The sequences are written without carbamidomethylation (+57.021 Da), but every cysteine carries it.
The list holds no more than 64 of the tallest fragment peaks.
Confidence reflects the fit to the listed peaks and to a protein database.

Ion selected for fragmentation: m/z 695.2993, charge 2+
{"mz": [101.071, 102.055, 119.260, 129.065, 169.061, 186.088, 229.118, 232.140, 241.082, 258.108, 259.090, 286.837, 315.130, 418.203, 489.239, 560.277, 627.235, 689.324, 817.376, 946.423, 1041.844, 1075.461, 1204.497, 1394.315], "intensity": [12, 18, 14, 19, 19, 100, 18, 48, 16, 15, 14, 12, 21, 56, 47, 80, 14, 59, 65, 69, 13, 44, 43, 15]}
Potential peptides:
  GQEEEQEAAGEGR (confidence 99%)
PTMs: none
Formula: C53H84N18O26
Precursor error: +2.6 ppm
Intensity explained: 90%
Bonds covered: 9 of 12
Protein match: Golgi membrane protein 1 (GOLM1, Q8NBJ4)
Protein's organism: Homo sapiens
Peak annotations: 232.14: y2, 418.20: y4, 489.24: y5, 560.28: y6, 689.32: y7, 817.38: y8, 946.42: y9, 1075.46: y10, 1204.50: y11, 186.09: b2, 315.13: b3, 169.06: b2-17, 129.07: int. AG, 241.08: int. EE-18, 258.11: int. QE, 259.09: int. EE, 101.07: immonium Q, 102.06: immonium E

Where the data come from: The sample originates from Homo sapiens. FFPE tissue protein extraction, Super-SILAC spike-in standard, FASP digestion, SAX fractionation into 6 fractions, LC-MS/MS on Q Exactive. Conditions of this sample: material: prostate tissue (FFPE); method: Super-SILAC spike-in, Q Exactive; extract: whole cell protein extract, FASP, SAX fractionated. Fragmentation = HCD.